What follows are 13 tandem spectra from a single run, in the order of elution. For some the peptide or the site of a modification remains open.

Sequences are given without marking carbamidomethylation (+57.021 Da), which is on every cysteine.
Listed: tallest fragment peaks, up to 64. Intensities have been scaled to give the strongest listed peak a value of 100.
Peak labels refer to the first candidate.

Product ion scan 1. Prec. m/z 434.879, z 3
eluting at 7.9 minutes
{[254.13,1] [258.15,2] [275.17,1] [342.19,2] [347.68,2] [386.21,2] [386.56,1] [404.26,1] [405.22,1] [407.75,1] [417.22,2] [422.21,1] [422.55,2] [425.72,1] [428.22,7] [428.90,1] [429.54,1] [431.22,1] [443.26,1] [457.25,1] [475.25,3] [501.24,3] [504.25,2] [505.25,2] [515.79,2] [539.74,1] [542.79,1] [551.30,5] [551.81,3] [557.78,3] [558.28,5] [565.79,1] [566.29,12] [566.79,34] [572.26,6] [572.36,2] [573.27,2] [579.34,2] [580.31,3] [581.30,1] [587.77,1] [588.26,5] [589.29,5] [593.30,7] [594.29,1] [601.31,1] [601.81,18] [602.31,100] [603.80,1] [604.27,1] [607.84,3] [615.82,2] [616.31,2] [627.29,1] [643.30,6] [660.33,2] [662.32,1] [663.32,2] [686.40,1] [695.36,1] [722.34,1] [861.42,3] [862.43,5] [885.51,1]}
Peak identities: 258.15 [y2-NH3]; 275.17 [y2]; 386.21 [y3-H2O]; 457.25 [b5]; 475.25 [y4]; 572.26 [b6]; 589.29 [y5]; 616.31 [y12(2+)]; 643.30 [b7]; 660.33 [y6]
Assignment: AAKGEDAANAEQK [strong]
Explained intensity: 10% | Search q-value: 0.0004 | Protein match: Isocitrate dehydrogenase [NADP] (BHS09_17410, A0AAE6KSS2)

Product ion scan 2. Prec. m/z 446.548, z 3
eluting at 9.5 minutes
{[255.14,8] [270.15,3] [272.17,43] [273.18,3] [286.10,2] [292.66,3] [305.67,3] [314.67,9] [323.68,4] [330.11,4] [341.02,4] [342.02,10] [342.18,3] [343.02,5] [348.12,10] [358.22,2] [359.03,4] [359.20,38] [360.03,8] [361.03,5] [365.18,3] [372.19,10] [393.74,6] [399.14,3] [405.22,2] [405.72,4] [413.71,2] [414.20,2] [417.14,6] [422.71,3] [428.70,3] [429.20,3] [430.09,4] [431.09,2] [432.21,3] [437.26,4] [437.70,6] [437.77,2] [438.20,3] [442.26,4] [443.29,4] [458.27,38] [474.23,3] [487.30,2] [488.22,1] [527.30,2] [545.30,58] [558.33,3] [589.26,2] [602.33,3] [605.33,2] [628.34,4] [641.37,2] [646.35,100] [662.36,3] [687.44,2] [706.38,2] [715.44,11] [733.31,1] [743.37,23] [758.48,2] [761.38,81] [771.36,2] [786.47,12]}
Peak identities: 255.14 [y2-NH3]; 272.17 [y2]; 442.26 [b4]; 474.23 [y4]; 589.26 [y5]; 605.33 [b5]; 662.36 [b6]; 733.31 [y7]
Assignment: KIAEYGSDSDPR [strong]
Explained intensity: 11% | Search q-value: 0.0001
Another precursor seems to contribute: MDTSVSPR, charge 2, m/z 446.71; its peaks: 348.12 [b3]; 359.20 [y3]; 458.27 [y4]; 545.30 [y5]; 646.35 [y6]; 761.38 [y7]

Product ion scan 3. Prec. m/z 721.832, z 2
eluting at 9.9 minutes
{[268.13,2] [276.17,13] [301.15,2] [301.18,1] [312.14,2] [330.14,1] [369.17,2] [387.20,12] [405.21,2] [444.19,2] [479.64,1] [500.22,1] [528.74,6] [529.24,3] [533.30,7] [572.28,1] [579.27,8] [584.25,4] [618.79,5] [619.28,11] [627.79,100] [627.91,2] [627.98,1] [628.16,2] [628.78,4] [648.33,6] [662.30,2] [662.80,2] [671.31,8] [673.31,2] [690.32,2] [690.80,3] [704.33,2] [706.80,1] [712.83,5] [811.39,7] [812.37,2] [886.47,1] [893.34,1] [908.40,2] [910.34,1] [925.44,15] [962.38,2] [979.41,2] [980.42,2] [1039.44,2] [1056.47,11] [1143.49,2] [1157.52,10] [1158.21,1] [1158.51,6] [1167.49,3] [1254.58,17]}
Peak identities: 268.13 [b3-H2O]; 276.17 [y2]; 369.17 [b4-H2O]; 387.20 [y3-H2O]; 405.21 [y3]; 500.22 [b5-H2O]; 528.74 [y8(2+)]; 533.30 [y4]; 579.27 [y9(2+)]; 584.25 [b10(2+)]; 618.79 [y10-H2O(2+)]; 619.28 [y10-NH3(2+)]; 627.79 [y10(2+)]; 648.33 [y5]; 662.30 [y11-H2O(2+)]; 662.80 [y11-NH3(2+)]; 671.31 [y11(2+)]; 712.83 [precursor-H2O(2+)]; 811.39 [y6]; 893.34 [b8-NH3]; 925.44 [y7]; 1039.44 [y8-NH3]; 1056.47 [y8]; 1157.52 [y9]; 1167.49 [b10]; 1254.58 [y10]
Assignment: TSPTMNYDKETR [very strong]
Explained intensity: 83% | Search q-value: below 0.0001 | Protein match: Uncharacterized protein (MXAN_2098, Q1DAJ7)

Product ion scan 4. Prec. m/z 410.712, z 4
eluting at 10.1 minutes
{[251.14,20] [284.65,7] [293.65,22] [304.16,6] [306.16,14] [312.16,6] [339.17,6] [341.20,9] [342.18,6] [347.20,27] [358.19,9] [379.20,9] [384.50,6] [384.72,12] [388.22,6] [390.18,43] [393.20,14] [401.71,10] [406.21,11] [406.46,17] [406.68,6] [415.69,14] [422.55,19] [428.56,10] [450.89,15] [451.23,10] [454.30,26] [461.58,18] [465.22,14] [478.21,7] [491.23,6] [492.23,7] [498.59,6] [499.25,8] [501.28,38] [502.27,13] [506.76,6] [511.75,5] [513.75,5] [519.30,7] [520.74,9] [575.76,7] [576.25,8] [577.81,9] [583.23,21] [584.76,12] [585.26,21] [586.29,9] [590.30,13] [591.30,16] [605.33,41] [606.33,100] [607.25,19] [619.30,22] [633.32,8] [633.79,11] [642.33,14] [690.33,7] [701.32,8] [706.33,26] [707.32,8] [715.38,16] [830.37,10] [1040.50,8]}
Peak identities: 339.17 [b3-H2O]; 347.20 [y9(3+)]; 406.21 [precursor-H2O(4+)]; 406.46 [precursor-NH3(4+)]; 428.56 [y11(3+)]; 454.30 [y4]; 461.58 [y12(3+)]; 577.81 [y10(2+)]; 583.23 [b5-H2O]; 584.76 [b10-H2O(2+)]; 585.26 [b10-NH3(2+)]; 633.79 [b11-NH3(2+)]; 642.33 [y11(2+)]
Assignment: QEVEDERKGDPIPK [strong]
Explained intensity: 22% | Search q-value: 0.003 | Protein match: Pyruvate dehydrogenase E1 component subunit alpha (pdhA, Q1D8Y8)

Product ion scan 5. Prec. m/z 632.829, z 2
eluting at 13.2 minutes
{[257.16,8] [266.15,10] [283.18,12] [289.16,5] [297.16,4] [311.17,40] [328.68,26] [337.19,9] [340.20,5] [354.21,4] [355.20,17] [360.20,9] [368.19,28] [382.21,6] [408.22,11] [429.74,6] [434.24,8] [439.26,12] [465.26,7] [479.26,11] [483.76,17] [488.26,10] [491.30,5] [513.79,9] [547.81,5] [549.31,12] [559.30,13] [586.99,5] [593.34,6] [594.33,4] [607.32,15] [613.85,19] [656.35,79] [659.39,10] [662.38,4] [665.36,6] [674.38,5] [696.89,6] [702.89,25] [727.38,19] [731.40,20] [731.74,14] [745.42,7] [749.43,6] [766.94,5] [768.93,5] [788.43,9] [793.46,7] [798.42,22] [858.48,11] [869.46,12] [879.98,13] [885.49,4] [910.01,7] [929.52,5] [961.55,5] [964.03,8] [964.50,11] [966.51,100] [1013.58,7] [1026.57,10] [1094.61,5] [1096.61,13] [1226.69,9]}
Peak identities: 257.16 [y2-H2O]; 559.30 [y10-H2O(2+)]; 674.38 [y6]; 745.42 [y7]
Assignment: EVYQAALSQQK [weak]

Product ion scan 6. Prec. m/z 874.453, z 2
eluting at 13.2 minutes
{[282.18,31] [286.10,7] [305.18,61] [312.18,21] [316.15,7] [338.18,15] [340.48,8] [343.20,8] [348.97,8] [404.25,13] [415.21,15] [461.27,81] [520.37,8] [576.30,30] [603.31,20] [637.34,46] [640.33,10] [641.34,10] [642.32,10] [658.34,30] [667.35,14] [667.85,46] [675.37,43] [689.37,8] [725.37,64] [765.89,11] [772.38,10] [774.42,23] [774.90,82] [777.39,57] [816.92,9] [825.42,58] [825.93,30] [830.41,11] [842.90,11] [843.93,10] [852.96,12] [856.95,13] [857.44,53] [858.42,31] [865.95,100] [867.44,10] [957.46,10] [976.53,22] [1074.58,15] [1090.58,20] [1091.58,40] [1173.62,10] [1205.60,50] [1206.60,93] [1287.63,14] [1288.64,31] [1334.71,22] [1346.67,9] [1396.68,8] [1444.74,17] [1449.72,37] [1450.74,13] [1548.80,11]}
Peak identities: 282.18 [b3-H2O]; 305.18 [y3]; 316.15 [internal-TVD]; 343.20 [internal-VDK]; 404.25 [y4]; 415.21 [b4]; 461.27 [y5]; 576.30 [y6]; 603.31 [y12(2+)]; 640.33 [b6-H2O]; 658.34 [b6]; 667.35 [y13(2+)]; 675.37 [y7]; 765.89 [y15-NH3(2+)]; 772.38 [b7]; 865.95 [precursor-NH3(2+)]; 957.46 [b9-NH3]; 976.53 [y10]; 1090.58 [y11]; 1205.60 [y12]; 1287.63 [b12]
Assignment: VTVDKDNTTVVDGVGTK [very strong]
Explained intensity: 38% | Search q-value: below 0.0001 | Protein match: Chaperonin GroEL 1 (groEL1, Q1D3Y5)

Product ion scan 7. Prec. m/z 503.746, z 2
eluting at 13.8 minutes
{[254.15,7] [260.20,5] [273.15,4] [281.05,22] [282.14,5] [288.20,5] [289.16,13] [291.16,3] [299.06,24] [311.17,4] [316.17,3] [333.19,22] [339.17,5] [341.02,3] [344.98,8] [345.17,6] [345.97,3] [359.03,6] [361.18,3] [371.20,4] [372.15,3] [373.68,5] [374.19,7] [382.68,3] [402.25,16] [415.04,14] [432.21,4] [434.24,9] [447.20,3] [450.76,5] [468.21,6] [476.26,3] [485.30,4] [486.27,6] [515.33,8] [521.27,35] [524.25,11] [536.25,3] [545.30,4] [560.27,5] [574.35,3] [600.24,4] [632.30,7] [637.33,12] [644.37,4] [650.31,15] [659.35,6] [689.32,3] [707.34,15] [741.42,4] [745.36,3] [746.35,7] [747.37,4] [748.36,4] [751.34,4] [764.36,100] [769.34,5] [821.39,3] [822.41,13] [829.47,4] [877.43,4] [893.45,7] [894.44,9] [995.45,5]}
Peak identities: 282.14 [b3-H2O]; 316.17 [y2-NH3]; 333.19 [y2]; 339.17 [b4-H2O]; 345.17 [y6-H2O(2+)]; 373.68 [y7-H2O(2+)]; 382.68 [y7(2+)]; 434.24 [y3]; 468.21 [b5-H2O]; 521.27 [y4]; 632.30 [y5-H2O]; 650.31 [y5]; 689.32 [y6-H2O]; 707.34 [y6]; 746.35 [y7-H2O]; 764.36 [y7]; 877.43 [y8]
Assignment: ELGGESTWK [very strong]
Explained intensity: 45% | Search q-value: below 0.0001
Another precursor seems to contribute: VSEHTQSPEILGGR, charge 3, m/z 503.93; its peaks: 289.16 [y3]; 402.25 [y4]; 515.33 [y5]; 644.37 [y6]; 741.42 [y7]; 995.45 [b9]

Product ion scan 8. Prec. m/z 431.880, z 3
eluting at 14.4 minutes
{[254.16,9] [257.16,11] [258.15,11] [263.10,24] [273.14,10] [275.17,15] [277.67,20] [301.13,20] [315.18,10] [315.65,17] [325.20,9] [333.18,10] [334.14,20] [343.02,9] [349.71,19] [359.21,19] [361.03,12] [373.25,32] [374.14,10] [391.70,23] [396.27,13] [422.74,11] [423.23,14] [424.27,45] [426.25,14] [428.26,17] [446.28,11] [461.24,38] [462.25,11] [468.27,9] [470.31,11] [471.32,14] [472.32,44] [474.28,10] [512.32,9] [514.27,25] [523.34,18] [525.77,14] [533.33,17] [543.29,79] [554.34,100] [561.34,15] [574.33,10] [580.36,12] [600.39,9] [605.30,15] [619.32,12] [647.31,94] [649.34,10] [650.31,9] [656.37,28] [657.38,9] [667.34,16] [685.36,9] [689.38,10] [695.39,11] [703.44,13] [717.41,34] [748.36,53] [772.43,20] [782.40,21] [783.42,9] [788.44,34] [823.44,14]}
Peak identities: 277.67 [y5(2+)]; 359.21 [y6(2+)]; 468.27 [y8(2+)]; 525.77 [y9(2+)]; 554.34 [y5]; 647.31 [precursor(2+)]; 717.41 [y6]; 788.44 [y7]
Assignment: GGEDFAYPRPGK [strong]
Explained intensity: 25% | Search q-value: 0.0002 | Protein match: Prolyl oligopeptidase family serine peptidase (HNV28_35575, A0A7Y4IQS5)
Another precursor seems to contribute: RPAVVGDQVVVR, charge 3, m/z 432.26; its peaks: 254.16 [b2]; 325.20 [b3]; 373.25 [y3]; 424.27 [b4]; 472.32 [y4]; 523.34 [b5]; 580.36 [b6]; 772.43 [y7]; 823.44 [b8]

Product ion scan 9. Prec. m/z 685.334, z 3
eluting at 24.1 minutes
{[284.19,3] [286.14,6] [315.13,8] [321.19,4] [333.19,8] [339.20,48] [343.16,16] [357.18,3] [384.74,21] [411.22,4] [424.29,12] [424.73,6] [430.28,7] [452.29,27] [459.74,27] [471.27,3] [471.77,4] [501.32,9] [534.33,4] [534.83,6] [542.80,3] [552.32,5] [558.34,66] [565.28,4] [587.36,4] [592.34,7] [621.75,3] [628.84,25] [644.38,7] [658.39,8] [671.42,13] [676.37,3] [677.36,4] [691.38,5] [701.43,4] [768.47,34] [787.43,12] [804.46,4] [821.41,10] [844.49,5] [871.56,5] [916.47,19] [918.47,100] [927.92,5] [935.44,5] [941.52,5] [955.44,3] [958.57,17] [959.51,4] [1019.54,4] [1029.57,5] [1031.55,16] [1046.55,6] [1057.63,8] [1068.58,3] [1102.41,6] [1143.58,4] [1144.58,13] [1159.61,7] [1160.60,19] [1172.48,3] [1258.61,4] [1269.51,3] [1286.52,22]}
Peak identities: 339.20 [internal-PLGA]; 384.74 [y8(2+)]; 430.28 [y4]; 501.32 [y5]; 558.34 [y6]; 671.42 [y7]; 768.47 [y8]; 935.44 [y17(2+)]; 955.44 [b8]; 1172.48 [b10]; 1269.51 [b11-NH3]; 1286.52 [b11]
Assignment: ALYYGHSYCGNPLGAAIAR [strong]
Explained intensity: 32% | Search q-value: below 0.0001 | Protein match: Adenosylmethionine-8-amino-7-oxononanoate aminotransferase (bioA, A0AAF1D818)
Another precursor seems to contribute: ADVAAHITGTVWK, charge 2, m/z 684.87; its peaks: 286.14 [b3]; 333.19 [y2]; 357.18 [b4]; 565.28 [b6]; 691.38 [y6]; 804.46 [y7]; 941.52 [y8]

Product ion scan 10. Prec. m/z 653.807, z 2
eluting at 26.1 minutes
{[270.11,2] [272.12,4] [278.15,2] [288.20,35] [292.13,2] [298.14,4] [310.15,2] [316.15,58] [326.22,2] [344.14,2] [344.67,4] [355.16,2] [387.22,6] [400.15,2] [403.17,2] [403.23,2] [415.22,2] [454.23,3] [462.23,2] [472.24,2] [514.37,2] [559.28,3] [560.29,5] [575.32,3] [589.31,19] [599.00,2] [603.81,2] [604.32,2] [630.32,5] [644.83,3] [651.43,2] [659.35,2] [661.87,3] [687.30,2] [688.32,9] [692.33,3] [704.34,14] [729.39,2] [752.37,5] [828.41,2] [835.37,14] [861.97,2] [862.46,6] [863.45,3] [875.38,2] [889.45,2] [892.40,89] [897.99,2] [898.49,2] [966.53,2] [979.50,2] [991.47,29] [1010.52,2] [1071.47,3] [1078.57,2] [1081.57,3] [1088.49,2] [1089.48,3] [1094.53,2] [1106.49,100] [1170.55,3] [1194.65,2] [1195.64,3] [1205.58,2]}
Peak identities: 272.12 [internal-DVG]; 288.20 [y2]; 298.14 [b3-H2O]; 316.15 [b3]; 387.22 [a4]; 403.17 [internal-DVGM]; 403.23 [y3]; 415.22 [b4]; 454.23 [b5-H2O]; 472.24 [b5]; 589.31 [y4]; 704.34 [y5]; 835.37 [y6]; 892.40 [y7]; 991.47 [y8]; 1106.49 [y9]
Assignment: TVDVGMDWDLR [very strong]
Explained intensity: 76% | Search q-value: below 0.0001 | Protein match: Type VI secretion system tip protein VgrG (tssI, A0A7Y4IMS9)
Another precursor seems to contribute: YAGTEIKLDGEEHLILR, charge 3, m/z 653.02; its peaks: 292.13 [b3]; 514.37 [y4]; 651.43 [y5]; 966.53 [y8]; 1081.57 [y9]; 1194.65 [y10]

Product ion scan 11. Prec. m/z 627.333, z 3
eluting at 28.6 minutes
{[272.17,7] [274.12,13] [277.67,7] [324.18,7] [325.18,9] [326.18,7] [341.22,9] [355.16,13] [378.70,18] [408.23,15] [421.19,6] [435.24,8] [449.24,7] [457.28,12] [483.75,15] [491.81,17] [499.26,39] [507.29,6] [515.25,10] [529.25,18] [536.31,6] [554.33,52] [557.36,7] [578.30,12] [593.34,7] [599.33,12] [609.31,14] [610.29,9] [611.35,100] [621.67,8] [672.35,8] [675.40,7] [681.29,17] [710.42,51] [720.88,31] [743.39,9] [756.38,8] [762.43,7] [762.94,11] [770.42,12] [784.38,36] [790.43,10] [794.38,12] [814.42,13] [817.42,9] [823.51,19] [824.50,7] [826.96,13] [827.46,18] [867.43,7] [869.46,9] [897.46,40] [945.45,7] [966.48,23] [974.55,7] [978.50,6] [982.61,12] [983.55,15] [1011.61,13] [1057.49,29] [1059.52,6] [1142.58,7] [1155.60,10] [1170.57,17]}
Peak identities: 274.12 [internal-LC]; 277.67 [y6(2+)]; 408.23 [internal-PPGVG]; 449.24 [b8(2+)]; 457.28 [y5]; 529.25 [b9(2+)]; 554.33 [y6]; 611.35 [y7]; 621.67 [precursor-NH3(3+)]; 710.42 [y8]; 756.38 [a7]; 784.38 [b7]; 823.51 [y9]; 897.46 [b8]; 1057.49 [b9]; 1142.58 [a10]; 1170.57 [b10]
Assignment: NDMRGPILCLVGPPGVGK [strong]
Explained intensity: 45% | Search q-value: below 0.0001

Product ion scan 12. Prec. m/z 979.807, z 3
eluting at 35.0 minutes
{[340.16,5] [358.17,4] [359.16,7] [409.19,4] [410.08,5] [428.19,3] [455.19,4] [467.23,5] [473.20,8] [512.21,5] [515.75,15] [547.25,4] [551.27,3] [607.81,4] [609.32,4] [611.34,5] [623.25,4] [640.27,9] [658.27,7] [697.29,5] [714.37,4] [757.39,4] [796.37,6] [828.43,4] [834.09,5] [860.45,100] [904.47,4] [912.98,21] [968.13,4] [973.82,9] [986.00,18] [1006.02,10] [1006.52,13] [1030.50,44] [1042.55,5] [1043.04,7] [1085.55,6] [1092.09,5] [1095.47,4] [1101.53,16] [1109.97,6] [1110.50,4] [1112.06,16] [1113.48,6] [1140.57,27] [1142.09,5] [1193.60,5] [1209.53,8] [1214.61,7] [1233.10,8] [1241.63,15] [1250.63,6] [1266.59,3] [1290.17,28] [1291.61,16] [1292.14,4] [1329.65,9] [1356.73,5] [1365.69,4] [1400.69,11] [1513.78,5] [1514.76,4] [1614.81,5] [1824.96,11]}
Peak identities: 340.16 [b4-H2O]; 358.17 [b4]; 455.19 [b5-H2O]; 467.23 [y7(2+)]; 473.20 [b5]; 512.21 [b6-H2O]; 515.75 [y8(2+)]; 551.27 [y9(2+)]; 607.81 [y10(2+)]; 611.34 [internal-PLTLAD]; 640.27 [b7-H2O]; 658.27 [b7]; 697.29 [b8-H2O]; 757.39 [y13(2+)]; 796.37 [y6]; 904.47 [y16-NH3(2+)]; 912.98 [y16(2+)]; 973.82 [precursor-H2O(3+)]; 1006.02 [y17(2+)]; 1006.52 [y17(2+) isotope]; 1030.50 [y8]; 1095.47 [b11-H2O]; 1101.53 [y9]; 1112.06 [y19(2+)]; 1113.48 [b11]; 1140.57 [y20(2+)]; 1214.61 [y10]; 1233.10 [y22(2+)]; 1329.65 [y11]; 1400.69 [y12]; 1513.78 [y13]; 1614.81 [y14]; 1824.96 [y16]
Assignment: AGTQDGQGPDWPLTLADLAPHYETVER [very strong]
Explained intensity: 51% | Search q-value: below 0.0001 | Protein match: Oxidoreductase (BHS09_00615, A0AAE6FUU0)

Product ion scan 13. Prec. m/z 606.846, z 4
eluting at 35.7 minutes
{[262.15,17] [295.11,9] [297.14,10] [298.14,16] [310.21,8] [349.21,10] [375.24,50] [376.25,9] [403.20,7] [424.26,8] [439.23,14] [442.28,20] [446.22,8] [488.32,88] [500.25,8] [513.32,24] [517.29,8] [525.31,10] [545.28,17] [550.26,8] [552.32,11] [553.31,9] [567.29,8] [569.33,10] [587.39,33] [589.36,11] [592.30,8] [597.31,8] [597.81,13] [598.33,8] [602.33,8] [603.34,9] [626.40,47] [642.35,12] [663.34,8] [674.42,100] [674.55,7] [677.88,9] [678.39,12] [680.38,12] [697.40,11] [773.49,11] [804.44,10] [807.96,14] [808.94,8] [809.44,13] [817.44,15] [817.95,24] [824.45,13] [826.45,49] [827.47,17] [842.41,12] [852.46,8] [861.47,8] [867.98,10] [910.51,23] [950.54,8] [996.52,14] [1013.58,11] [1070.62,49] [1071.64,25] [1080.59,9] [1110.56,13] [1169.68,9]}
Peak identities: 262.15 [y2]; 298.14 [internal-PEA]; 349.21 [b6(2+)]; 375.24 [y3]; 424.26 [b4-NH3]; 488.32 [y4]; 552.32 [b5-NH3]; 569.33 [b5]; 587.39 [y5]; 602.33 [precursor-H2O(4+)]; 674.42 [y6]; 677.88 [b12(2+)]; 678.39 [b12(2+) isotope]; 680.38 [b6-NH3]; 697.40 [b6]; 773.49 [y7]; 807.96 [y15(2+)]; 817.44 [b15-H2O(2+)]; 817.95 [b15-NH3(2+)]; 826.45 [b15(2+)]; 910.51 [b17-H2O(2+)]; 1070.62 [y10]; 1110.56 [b10-NH3]; 1169.68 [y11]
Assignment: QKAIQQLGEMKVPEAVSVLLSR [very strong]
Explained intensity: 56% | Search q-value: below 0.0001

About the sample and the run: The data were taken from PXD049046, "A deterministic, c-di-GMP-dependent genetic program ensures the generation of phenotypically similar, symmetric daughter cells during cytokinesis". Derived from Myxococcus xanthus. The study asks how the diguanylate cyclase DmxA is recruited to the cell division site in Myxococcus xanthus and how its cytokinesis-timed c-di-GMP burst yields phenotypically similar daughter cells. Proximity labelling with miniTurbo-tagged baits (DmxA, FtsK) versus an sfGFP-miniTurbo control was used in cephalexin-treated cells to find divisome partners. Experimental condition: material: cells; treatment: biotin 100 µM and cephalexin 35 µg/ml; time: 4 h; medium: 1% CTT liquid medium; extract: streptavidin enrichment of biotinylated proteins, on-bead tryptic digest. The protease used was trypsin. The fragmentation method was HCD, and the measurements were made on Orbitrap Exploris 480.